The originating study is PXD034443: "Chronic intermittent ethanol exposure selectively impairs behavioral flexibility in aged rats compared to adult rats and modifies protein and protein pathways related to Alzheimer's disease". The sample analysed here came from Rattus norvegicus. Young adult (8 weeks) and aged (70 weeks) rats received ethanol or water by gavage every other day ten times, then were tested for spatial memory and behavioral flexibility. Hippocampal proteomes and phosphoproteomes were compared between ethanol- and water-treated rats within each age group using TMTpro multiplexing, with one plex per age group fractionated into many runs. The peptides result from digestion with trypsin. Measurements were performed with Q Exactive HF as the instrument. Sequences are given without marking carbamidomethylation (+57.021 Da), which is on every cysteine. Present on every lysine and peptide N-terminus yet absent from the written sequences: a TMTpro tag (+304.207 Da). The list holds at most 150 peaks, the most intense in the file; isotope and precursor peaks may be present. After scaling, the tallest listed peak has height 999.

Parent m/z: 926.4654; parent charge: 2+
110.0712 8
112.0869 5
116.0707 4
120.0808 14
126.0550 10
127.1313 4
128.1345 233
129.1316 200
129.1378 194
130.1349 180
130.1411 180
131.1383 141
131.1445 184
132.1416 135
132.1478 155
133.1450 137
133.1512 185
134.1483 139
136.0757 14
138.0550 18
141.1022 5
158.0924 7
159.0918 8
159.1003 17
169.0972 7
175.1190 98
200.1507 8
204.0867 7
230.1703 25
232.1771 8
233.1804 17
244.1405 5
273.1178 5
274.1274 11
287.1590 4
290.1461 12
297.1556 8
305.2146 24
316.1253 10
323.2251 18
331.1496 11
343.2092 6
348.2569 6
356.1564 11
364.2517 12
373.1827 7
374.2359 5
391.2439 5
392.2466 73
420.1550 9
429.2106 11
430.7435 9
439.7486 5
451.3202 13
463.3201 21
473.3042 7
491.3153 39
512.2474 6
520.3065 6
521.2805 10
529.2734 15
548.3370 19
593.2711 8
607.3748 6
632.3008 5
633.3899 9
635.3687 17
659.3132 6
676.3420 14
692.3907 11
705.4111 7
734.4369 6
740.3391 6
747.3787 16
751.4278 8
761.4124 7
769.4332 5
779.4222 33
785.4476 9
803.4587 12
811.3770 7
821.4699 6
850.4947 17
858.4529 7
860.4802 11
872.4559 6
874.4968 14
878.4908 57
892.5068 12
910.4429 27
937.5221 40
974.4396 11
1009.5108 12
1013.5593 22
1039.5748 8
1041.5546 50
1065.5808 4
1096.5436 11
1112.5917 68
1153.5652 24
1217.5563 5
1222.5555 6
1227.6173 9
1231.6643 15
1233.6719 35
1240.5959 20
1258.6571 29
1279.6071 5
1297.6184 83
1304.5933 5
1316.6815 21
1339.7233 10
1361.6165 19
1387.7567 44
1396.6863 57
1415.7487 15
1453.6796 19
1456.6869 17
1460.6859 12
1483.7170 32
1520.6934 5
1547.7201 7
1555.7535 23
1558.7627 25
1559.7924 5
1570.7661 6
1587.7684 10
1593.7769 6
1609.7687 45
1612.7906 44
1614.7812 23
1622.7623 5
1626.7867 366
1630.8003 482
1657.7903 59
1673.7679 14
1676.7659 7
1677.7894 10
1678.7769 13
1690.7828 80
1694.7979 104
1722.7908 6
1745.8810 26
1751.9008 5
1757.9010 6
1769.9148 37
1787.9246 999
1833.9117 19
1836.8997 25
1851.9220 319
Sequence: SVGSGSVYAFGVM(ox)DR
Chance of being right: 99%
Could also be: none
Precursor mass error: +0.3 ppm | Matched intensity: 53% | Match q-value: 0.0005 | From protein: Proteasome subunit beta type-5 (Psmb5, P28075) | Organism: Rattus norvegicus | Measured neutral mass: 1850.916 Da
Labelled peaks: 175.1190 y1 +R | 290.1461 y2 +D | 593.2711 y5 +GVM(ox) | 740.3391 y6 +F | 811.3770 y7 +A | 974.4396 y8 +Y | 1217.5563 y11 +GSV | 1304.5933 y12 +S | 1361.6165 y13 +G | 1460.6859 y14 +V | 392.2466 b1 +S | 491.3153 b2 +V | 548.3370 b3 +G | 635.3687 b4 +S | 692.3907 b5 +G | 779.4222 b6 +S | 878.4908 b7 +V | 1041.5546 b8 +Y | 1112.5917 b9 +A | 1316.6815 b11 +FG | 1415.7487 b12 +V | 158.0924 y1-NH3 | 273.1178 y2-NH3 | 373.1827 y3-CH4SO | 420.1550 y3-NH3 | 529.2734 y5-CH4SO | 676.3420 y6-CH4SO | 747.3787 y7-CH4SO | 910.4429 y8-CH4SO | 1009.5108 y9-CH4SO | 1096.5436 y10-CH4SO | 1153.5652 y11-CH4SO | 1240.5959 y12-CH4SO | 1297.6184 y13-CH4SO | 1396.6863 y14-CH4SO | 473.3042 b2-H2O | 761.4124 b6-H2O | 860.4802 b7-H2O | 364.2517 a1 | 463.3201 a2 | 607.3748 a4 | 751.4278 a6 | 850.4947 a7 | 1013.5593 a8 | 1387.7567 a12 | 1851.9220 parent | 112.0869 immonium R-NH3 | 120.0808 immonium F | 136.0757 immonium Y | 305.2146 whole tag | 127.1313 tag reporter | 128.1345 tag reporter | 129.1316 tag reporter | 129.1378 tag reporter | 130.1349 tag reporter | 130.1411 tag reporter | 131.1383 tag reporter | 131.1445 tag reporter | 132.1416 tag reporter | 132.1478 tag reporter | 133.1450 tag reporter | 133.1512 tag reporter | 134.1483 tag reporter